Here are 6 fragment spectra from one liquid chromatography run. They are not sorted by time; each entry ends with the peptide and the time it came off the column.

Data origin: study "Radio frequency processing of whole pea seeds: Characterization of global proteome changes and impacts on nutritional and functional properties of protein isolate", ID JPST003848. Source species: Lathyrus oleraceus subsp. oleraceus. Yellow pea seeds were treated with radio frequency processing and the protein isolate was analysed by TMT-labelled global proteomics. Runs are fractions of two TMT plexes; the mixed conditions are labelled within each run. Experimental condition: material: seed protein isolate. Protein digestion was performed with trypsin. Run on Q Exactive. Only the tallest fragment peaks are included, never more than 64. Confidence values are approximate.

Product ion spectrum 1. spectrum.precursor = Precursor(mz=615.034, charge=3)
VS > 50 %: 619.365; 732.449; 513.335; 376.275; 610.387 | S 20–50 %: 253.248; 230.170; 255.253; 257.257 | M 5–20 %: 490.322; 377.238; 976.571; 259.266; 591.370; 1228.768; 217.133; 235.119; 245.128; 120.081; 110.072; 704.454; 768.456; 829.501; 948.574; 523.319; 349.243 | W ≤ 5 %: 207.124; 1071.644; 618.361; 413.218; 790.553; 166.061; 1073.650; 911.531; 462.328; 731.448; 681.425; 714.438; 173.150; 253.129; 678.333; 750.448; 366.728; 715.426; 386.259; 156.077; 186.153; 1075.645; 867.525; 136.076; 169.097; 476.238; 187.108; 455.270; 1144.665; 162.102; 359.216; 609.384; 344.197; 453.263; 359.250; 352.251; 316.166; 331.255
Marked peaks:
y1	376.28
y2	513.34
y3	610.39
y4	681.43
y5	768.46
y6	867.53
b1	377.24
b2	490.32
b3	619.37
b4	732.45
b5	829.50
b6	976.57
b7	1075.65
y1-NH3	359.25
y5-H2O	750.45
b4-H2O	714.44
b8-H2O	1144.67
a1	349.24
a2	462.33
a3	591.37
a4	704.45
a6	948.57
internal AP	169.10
internal VS	187.11
internal PH-CO	207.12
internal PF-CO	217.13
internal PH	235.12
internal PF	245.13
internal PFV	344.20
immonium H	110.07
immonium F	120.08
intact tag	230.17
Leading candidate: [TMT6plex]-FLELPFVSAPHK[TMT6plex]
Estimated probability: 99%
RT: 73.1 min

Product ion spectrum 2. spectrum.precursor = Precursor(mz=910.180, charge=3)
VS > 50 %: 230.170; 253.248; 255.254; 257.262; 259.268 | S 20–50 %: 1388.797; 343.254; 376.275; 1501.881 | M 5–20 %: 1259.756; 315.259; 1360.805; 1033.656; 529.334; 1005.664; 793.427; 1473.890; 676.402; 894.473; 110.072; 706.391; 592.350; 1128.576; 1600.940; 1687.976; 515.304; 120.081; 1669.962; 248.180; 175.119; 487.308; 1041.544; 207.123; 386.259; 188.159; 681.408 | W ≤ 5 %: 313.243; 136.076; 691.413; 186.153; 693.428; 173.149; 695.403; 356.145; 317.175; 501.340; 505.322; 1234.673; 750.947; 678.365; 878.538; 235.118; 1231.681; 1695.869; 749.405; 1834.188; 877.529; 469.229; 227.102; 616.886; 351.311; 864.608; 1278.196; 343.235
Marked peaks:
y1	376.28
y2	505.32
y3	592.35
y4	706.39
y5	793.43
y6	894.47
y7	1041.54
y8	1128.58
y13	1695.87
b1	343.25
b2	529.33
b3	676.40
b4	1033.66
b6	1259.76
b7	1388.80
b8	1501.88
b9	1600.94
b10	1687.98
y2-H2O	487.31
b10-H2O	1669.96
a1	315.26
a2	501.34
a4	1005.66
a7	1360.81
a8	1473.89
internal PEE	356.15
internal PEEL	469.23
internal WFK[TMT6plex]	691.41
immonium F	120.08
intact tag	230.17
Leading candidate: [TMT6plex]-LWFK[TMT6plex]PEELVSFTSNSEK[TMT6plex]
Estimated probability: 99%
RT: 78.7 min

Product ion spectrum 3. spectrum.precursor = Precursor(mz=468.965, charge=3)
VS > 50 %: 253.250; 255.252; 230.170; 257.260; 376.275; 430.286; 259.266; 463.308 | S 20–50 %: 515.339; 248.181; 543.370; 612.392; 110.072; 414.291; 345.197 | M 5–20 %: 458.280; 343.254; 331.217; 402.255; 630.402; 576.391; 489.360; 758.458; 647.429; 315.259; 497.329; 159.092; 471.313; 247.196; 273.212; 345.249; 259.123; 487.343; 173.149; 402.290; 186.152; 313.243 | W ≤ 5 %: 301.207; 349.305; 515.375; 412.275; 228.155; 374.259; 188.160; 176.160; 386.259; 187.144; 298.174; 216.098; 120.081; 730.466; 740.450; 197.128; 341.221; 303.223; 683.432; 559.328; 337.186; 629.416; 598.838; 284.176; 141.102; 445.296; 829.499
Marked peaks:
y1	376.28
y2	463.31
y3	576.39
y4	647.43
b1	331.22
b2	430.29
b3	543.37
b4	630.40
b5	758.46
b6	829.50
y2-H2O	445.30
y4-H2O	629.42
b2-H2O	412.28
b4-H2O	612.39
b5-H2O	740.45
a1	303.22
a2	402.29
a3	515.38
a5	730.47
intact tag	230.17
Leading candidate: [TMT6plex]-TVISQALSK[TMT6plex]
Estimated probability: 99%
RT: 51.0 min

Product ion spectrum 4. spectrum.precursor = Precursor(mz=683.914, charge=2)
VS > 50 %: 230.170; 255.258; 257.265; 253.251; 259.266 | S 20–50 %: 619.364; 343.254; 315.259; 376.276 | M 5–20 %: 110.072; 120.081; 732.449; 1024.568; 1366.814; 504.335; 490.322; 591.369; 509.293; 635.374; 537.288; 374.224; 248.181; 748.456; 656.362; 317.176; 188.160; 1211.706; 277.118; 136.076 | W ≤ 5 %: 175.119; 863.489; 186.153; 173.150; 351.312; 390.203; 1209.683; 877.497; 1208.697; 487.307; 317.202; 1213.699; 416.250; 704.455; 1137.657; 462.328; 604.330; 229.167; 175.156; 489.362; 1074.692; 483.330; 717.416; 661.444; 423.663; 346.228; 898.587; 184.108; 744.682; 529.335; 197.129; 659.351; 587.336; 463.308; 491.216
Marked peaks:
y1	376.28
y2	504.34
y3	635.37
y4	748.46
y5	877.50
y6	1024.57
b1	343.25
b2	490.32
b3	619.36
b4	732.45
b5	863.49
y2-NH3	487.31
a1	315.26
a2	462.33
a3	591.37
a4	704.46
parent	1366.81
internal FEL	390.20
immonium F	120.08
intact tag	230.17
Leading candidate: [TMT6plex]-IFELMQK[TMT6plex]
Estimated probability: 99%
RT: 68.1 min

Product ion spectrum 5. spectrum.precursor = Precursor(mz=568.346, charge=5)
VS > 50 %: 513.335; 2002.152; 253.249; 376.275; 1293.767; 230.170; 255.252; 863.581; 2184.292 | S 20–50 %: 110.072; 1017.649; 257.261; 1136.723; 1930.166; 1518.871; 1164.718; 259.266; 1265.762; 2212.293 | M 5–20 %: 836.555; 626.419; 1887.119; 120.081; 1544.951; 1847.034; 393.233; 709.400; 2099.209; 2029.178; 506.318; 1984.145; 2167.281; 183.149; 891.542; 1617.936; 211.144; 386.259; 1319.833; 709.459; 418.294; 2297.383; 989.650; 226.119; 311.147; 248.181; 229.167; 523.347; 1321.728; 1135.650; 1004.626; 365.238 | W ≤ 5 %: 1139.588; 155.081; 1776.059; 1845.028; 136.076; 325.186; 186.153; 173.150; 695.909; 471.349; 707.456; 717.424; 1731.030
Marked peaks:
y1	376.28
y2	513.34
y3	626.42
y5	836.56
y9	1319.83
y11	1544.95
b1	393.23
b2	506.32
b3	863.58
b5	1017.65
b6	1164.72
b7	1293.77
b8²⁺	695.91
b9	1518.87
b10	1617.94
b11	1731.03
b12	1887.12
b13	2002.15
b14	2099.21
b15	2212.29
b13-H2O	1984.15
a1	365.24
a5	989.65
a6	1136.72
a7	1265.76
a15	2184.29
internal PG	155.08
internal PL-CO	183.15
internal PL	211.14
internal PQ	226.12
internal PQV	325.19
internal LK[TMT6plex]	471.35
internal PQVIRD	709.40
immonium H	110.07
immonium F	120.08
immonium Y	136.08
intact tag	230.17
Leading candidate: [TMT6plex]-YLK[TMT6plex]PGFEPQVIRDPLLHK[TMT6plex]
Estimated probability: 99%
RT: 60.4 min

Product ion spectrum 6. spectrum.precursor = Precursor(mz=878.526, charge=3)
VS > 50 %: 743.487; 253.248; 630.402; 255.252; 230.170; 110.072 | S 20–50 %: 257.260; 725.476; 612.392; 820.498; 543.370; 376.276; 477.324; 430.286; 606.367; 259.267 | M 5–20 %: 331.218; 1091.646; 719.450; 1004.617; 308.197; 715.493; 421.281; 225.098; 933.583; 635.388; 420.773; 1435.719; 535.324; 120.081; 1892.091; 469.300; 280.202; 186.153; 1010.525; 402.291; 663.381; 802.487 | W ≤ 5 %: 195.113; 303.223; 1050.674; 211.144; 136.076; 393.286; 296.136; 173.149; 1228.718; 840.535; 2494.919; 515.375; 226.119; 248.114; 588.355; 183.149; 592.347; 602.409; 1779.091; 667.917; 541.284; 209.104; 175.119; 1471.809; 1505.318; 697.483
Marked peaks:
y1	376.28
y2	477.32
y3	606.37
y4	719.45
y5	820.50
y6	933.58
y7	1004.62
y8	1091.65
y9	1228.72
b1	331.22
b2	430.29
b3	543.37
b4	630.40
b5	743.49
b6	840.54
b8	1050.67
y3-H2O	588.36
y5-H2O	802.49
b4-H2O	612.39
b5-H2O	725.48
a1	303.22
a2	402.29
a3	515.38
a4	602.41
a5	715.49
internal LP-CO	183.15
internal PP	195.11
internal AH	209.10
internal LP	211.14
internal HS	225.10
internal AHS	296.14
internal LPP	308.20
internal LPPI	421.28
internal PPIIN	535.32
internal PPIING	592.35
immonium H	110.07
intact tag	230.17
Leading candidate: [TMT6plex]-TVLSLPPIINGAHSAITLETK[TMT6plex]
Estimated probability: 99%
RT: 75.6 min